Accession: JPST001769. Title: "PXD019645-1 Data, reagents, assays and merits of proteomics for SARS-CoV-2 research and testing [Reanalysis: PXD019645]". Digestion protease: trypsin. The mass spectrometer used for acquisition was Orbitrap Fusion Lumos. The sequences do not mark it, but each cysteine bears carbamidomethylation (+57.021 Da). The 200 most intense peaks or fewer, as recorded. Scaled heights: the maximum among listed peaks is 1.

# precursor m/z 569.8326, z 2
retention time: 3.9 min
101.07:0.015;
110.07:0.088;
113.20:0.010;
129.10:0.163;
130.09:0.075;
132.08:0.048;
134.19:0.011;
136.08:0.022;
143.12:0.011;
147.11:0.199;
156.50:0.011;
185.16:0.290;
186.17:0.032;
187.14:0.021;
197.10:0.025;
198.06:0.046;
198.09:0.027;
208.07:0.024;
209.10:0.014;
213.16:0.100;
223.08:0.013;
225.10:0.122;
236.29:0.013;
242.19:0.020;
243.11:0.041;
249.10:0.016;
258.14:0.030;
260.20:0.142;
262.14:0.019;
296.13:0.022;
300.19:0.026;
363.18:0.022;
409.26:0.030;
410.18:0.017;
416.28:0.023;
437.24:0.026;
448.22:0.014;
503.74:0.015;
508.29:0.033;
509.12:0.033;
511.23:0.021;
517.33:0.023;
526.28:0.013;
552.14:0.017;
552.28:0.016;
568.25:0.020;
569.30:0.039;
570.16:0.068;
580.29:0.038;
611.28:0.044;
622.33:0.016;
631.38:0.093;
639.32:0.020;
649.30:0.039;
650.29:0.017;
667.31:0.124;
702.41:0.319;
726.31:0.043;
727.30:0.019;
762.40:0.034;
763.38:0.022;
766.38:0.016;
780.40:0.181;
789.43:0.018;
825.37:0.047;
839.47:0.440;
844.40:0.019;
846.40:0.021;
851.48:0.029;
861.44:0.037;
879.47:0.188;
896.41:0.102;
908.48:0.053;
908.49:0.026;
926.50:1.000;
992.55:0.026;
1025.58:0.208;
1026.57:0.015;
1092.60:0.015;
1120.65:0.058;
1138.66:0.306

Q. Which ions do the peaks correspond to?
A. 147.11 y1+ +K, 260.20 y2+ +L, 416.28 y4+ +GV, 517.33 y5+ +T, 631.38 y6+ +N, 702.41 y7+ +A, 839.47 y8+ +H, 926.50 y9+ +S, 1025.58 y10+ +V, 213.16 b2+ +IV, 300.19 b3+ +S, 508.29 b5+ +HA, 622.33 b6+ +N, 780.40 b8+ +TG, 879.47 b9+ +V, 992.55 b10+ +L, 129.10 y1-H2O+, 130.09 y1-NH3+, 242.19 y2-H2O+, 908.49 y9-H2O+, 763.38 b8-NH3+, 185.16 a2+, 1138.66 parent+, 197.10 internal SH-CO, 209.10 internal HA, 225.10 internal SH, 258.14 internal TGV, 296.13 internal SHA, 410.18 internal SHAN, 110.07 imm(H), 186.17 a2+ isotope

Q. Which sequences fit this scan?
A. IVSHANTGVLK (99%)

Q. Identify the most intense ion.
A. The identity of the m/z 926.50 peak is y9+: the last 9 residues (SHANTGVLK), charge 1+.

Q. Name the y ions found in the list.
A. y1, y2, y4, y5, y6, y7, y8, y9 and y10.

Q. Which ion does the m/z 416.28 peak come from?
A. m/z 416.28 is identified as y4+, representing the last 4 residues (GVLK), charge 1+.